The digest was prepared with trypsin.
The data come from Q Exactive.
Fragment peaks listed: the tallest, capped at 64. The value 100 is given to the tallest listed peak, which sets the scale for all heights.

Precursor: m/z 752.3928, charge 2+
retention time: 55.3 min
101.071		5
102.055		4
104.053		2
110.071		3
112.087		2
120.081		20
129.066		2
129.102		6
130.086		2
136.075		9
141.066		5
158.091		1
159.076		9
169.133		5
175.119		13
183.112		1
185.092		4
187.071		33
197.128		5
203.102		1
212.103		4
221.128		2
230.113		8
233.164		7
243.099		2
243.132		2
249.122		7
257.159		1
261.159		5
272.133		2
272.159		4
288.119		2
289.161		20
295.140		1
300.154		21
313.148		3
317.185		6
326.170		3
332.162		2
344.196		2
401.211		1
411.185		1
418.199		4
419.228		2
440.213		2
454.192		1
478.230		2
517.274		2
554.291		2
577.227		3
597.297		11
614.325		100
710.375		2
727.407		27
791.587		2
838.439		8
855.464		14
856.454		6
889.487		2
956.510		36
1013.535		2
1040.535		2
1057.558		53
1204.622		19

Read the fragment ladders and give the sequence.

Precursor record: m/z 752.3928 | charge 2+ | neutral mass 1502.771 Da.

y series, read from the C-terminus, beginning at water plus a proton (19.018):
y1 175.119: +156.101 = R
y2 289.161: +114.042 = N
y3 418.199: +129.038 = E
y4 517.274: +99.075 = V
y5 614.325: +97.051 = P
y6 727.407: +113.082 = L/I
y7 855.464: +128.057 = Q
y8 956.510: +101.046 = T
y9 1057.558: +101.048 = T
y10 1204.622: +147.064 = F
Step from the last y ion to MH+: 299.16 = a gap that may be L/I + W (this step gives no order)

b series | from N-terminus | start H+ (1.007):
b(n) 187.071: +186.064 = a gap that may be W, or A + D, or E + G (this step gives no order)
b(n) 300.154: +113.083 = L/I

So far the sequence reads <gap 186.064>LFTTQLPVENR, with masses in place of the unread parts. L stands for leucine or isoleucine, which have the same mass.

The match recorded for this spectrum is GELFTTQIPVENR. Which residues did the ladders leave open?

186.064: GE, 186.064 by calculation
The peptide's calculated mass is 1502.773 Da.

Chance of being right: 0.99
Explained peaks: {"101.07": "imm. Q", "102.06": "imm. E", "112.09": "imm. R-NH3", "120.08": "imm. F", "158.09": "y1-NH3", "159.08": "a2", "169.13": "internal PV-CO", "175.12": "y1", "185.09": "internal TT-H2O", "187.07": "b2", "197.13": "internal PV", "203.10": "internal TT", "212.10": "internal TQ-H2O", "221.13": "internal FT-CO", "230.11": "internal TQ", "233.16": "internal LF-CO", "243.13": "internal EL", "249.12": "internal FT", "261.16": "internal LF", "272.13": "y2-NH3", "272.16": "a3", "289.16": "y2", "300.15": "b3", "326.17": "internal PVE", "418.20": "y3", "419.23": "y7-H2O^2+", "440.21": "internal PVEN", "478.23": "internal FTTQ", "517.27": "y4", "597.30": "y5-NH3", "614.33": "y5", "710.38": "y6-NH3", "727.41": "y6", "838.44": "y7-NH3", "855.46": "y7", "956.51": "y8", "1040.54": "y9-NH3", "1057.56": "y9", "1204.62": "y10"}